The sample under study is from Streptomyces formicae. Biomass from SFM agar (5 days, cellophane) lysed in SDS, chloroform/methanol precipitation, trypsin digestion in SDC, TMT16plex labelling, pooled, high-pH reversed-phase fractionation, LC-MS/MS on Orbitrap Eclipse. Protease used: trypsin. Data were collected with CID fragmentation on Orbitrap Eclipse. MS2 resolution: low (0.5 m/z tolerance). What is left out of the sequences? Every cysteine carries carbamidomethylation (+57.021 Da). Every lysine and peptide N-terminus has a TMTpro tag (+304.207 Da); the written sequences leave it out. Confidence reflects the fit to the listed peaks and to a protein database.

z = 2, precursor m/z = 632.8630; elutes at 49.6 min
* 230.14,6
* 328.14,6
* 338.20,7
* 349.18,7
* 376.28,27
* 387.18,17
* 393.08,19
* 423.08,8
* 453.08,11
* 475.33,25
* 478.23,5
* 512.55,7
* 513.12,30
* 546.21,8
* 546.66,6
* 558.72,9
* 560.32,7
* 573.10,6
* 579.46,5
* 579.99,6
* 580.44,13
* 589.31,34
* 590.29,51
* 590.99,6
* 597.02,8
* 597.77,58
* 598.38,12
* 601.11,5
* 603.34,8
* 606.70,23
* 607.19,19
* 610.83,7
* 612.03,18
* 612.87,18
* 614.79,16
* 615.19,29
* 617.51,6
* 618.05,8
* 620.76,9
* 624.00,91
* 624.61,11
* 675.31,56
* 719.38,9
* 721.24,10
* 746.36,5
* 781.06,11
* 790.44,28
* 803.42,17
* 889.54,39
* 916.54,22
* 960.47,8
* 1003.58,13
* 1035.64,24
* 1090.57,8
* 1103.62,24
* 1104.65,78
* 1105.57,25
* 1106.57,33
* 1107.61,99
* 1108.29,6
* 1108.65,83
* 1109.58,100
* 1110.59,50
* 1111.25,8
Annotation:
y3 349.18
b1 376.28
b2 475.33
y5 590.29
precursor-H2O(2+) 624.00
b4 675.31
y6 719.38
y7 790.44
b5 803.42
y8 889.54
b6 916.54
b7 1003.58
b8 1090.57
Match: AVAEQLSSR
Confidence: 0.99
Mods: only the fixed ones
Theoretical neutral mass: 1263.7108 Da
Precursor mass error: +0.5 ppm
Cleavages seen: 8 of 8
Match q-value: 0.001
Protein match: Small ribosomal subunit protein uS3 (rpsC, A0A291QDP0)
Position in protein: 118-126
Protein's organism: Streptomyces formicae
Observed mass: 1263.711 Da
Specificity: one end was not made by the enzyme
Order not shown by the fragments: none